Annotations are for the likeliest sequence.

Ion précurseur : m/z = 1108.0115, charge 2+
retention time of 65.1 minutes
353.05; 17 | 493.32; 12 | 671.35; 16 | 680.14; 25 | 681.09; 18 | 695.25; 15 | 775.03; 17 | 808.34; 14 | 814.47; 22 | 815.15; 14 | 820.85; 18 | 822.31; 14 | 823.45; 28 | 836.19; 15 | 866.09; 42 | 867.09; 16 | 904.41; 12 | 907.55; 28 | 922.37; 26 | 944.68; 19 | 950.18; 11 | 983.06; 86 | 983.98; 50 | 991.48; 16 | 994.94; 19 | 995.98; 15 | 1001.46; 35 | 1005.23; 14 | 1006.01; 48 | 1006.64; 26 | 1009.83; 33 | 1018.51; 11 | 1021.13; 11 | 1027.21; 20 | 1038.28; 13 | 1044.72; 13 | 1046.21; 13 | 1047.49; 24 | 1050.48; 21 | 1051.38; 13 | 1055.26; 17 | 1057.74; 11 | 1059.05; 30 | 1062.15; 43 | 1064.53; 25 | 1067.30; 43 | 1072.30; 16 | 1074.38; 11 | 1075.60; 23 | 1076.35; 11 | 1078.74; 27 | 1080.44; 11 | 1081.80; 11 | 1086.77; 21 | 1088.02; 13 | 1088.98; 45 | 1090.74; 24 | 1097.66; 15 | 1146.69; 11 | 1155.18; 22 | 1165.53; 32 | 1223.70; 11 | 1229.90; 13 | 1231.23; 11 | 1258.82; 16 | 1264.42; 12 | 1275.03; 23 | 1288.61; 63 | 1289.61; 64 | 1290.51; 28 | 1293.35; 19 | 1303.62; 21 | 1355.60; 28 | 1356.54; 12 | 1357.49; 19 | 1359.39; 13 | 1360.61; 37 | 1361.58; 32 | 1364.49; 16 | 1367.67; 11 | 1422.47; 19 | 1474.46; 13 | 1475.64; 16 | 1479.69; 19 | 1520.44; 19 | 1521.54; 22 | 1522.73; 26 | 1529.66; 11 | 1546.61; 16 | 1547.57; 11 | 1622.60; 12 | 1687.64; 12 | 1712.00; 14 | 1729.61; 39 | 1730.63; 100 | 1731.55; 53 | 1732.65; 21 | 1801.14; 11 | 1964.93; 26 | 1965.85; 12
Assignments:
* 493.32 = y4
* 695.25 = y6 +TT
* 922.37 = y9 +AGV
* 1165.53 = y11 +NE
* 1264.42 = y12 +V
* 1422.47 = y14 +SA
* 1521.54 = y15 +V
* 1622.60 = y16 +T
* 1050.48 = b10
* 1364.49 = b13 +NEA
* 904.41 = y9-H2O
* 1522.73 = y15 13C
Potential peptides:
1. DAGWYTVSAVNEAGVTTCNTR, probability 80%
2. anything else, probability 20%

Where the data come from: Proteins were proteolysed with trypsin. Fragmentation mode: CID. The fragment scans are low resolution (about ±0.5 m/z).